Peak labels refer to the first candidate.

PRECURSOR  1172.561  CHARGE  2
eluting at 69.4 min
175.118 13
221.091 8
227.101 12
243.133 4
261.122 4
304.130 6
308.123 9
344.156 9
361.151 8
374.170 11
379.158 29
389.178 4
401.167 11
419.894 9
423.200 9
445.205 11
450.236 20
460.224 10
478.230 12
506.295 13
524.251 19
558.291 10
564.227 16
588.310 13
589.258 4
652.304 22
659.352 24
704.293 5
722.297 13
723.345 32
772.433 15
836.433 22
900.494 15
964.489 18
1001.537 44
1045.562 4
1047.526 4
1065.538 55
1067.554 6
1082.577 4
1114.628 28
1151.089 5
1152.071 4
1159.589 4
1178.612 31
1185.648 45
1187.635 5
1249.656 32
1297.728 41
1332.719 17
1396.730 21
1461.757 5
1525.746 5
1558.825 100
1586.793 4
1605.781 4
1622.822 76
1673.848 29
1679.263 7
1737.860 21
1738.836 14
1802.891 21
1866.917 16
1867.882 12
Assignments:
* 175.118 = y1
* 423.200 = y3
* 524.251 = y4
* 652.304 = y5
* 723.345 = y6
* 836.433 = y7
* 964.489 = y8
* 1065.538 = y9
* 1178.612 = y10
* 1249.656 = y11
* 1396.730 = y12
* 1525.746 = y13
* 1622.822 = y14
* 1737.860 = y15
* 1866.917 = y16
* 379.158 = b4
* 478.230 = b5
* 722.297 = b7
* 588.310 = y5-CH4SO
* 772.433 = y7-CH4SO
* 900.494 = y8-CH4SO
* 1001.537 = y9-CH4SO
* 1047.526 = y9-H2O
* 1114.628 = y10-CH4SO
* 1332.719 = y12-CH4SO
* 1558.825 = y14-CH4SO
* 1605.781 = y14-NH3
* 1673.848 = y15-CH4SO
* 304.130 = b3-H2O
* 361.151 = b4-H2O
* 460.224 = b5-H2O
* 589.258 = b6-H2O
* 704.293 = b7-H2O
* 1802.891 = b17-H2O
* 450.236 = a5
* 221.091 = int. YG
* 227.101 = int. PE
* 308.123 = int. SYG
* 374.170 = int. PEF
* 401.167 = int. GVED
* 445.205 = int. PEFA
* 558.291 = int. PEFAI
Putative peptide: ASYGVEDPEFAITQLAQTTM[Oxidation]R
Probability: 0.99
Calculated mass: 2343.1053 Da | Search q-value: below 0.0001 | From protein: SD03319p (Stoml2, Q8T3K9)

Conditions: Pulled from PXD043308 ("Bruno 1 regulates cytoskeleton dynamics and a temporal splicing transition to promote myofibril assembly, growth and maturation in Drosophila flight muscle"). Sampled organism(s): Drosophila melanogaster. Conditions of this sample: material: flight muscle. Peptides were generated by digestion with trypsin. How were the spectra acquired? On Q Exactive HF, using HCD.